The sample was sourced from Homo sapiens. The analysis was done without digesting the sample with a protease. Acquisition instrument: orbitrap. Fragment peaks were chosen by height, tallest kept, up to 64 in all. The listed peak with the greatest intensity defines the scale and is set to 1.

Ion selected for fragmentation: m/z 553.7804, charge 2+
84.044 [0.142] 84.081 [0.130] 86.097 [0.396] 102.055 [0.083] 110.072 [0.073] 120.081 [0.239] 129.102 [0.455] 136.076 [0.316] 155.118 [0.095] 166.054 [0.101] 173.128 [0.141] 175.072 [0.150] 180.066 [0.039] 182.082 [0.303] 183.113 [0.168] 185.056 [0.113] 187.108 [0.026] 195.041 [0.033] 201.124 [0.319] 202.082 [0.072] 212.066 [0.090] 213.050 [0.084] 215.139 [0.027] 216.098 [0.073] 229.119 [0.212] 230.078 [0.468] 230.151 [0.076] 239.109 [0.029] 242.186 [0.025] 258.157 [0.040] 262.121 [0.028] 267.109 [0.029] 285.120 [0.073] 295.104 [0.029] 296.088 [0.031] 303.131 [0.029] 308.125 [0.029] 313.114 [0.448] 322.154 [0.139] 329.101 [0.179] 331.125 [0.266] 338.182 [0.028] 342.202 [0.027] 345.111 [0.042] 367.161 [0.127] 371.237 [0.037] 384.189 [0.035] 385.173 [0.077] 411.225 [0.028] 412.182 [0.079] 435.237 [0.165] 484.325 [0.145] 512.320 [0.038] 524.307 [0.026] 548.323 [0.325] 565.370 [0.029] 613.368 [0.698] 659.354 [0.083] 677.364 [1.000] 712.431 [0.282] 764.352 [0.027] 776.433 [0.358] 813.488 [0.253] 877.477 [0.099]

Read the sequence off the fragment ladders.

The precursor m/z of 553.7804 at charge 2+ translates to a neutral mass of 1105.546 Da.

For the y series, read from the C-terminus and start from water plus a proton (19.018):
y1 166.054: +147.036 = M(+15.99)
y2 322.154: +156.100 = R
y3 435.237: +113.083 = L/I
y4 548.323: +113.086 = L/I
y5 677.364: +129.041 = E
y6 776.433: +99.069 = V
y7 877.477: +101.044 = T
MH+ minus the last y ion: 229.08 = a gap that may be D + N (this step gives no order)

From a start of one proton (1.007), the b ions read from the N-terminal end:
b2 230.078: +229.071 = a gap that may be D + N (this step gives no order)
b3 331.125: +101.047 = T

That gives [gap 229.071]TVELLRM[Oxidation]; these steps do not settle the rest. L = Leu or Ile.

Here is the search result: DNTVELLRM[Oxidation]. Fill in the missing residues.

- DN: calculated 229.070, observed 229.071
Calculated mass 1105.544 Da; observed 1105.546 Da.

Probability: 0.99
Assignments: 166.054 [y1 +M[Oxidation]], 322.154 [y2 +R], 435.237 [y3 +L], 548.323 [y4 +L], 677.364 [y5 +E], 776.433 [y6 +V], 877.477 [y7 +T], 230.078 [b2 +DN], 331.125 [b3 +T], 258.157 [y2-CH4SO], 371.237 [y3-CH4SO], 484.325 [y4-CH4SO], 613.368 [y5-CH4SO], 659.354 [y5-H2O], 712.431 [y6-CH4SO], 813.488 [y7-CH4SO], 212.066 [b2-H2O], 213.050 [b2-NH3], 313.114 [b3-H2O], 412.182 [b4-H2O], 202.082 [a2], 303.131 [a3], 173.128 [TV-CO internal], 183.113 [TV-H2O internal], 201.124 [TV internal], 216.098 [NT internal], 229.119 [VE internal], 342.202 [VEL internal], 512.320 [ELLR internal], 84.044 [imm(E-H2O)], 86.097 [imm(L/I)], 102.055 [imm(E)]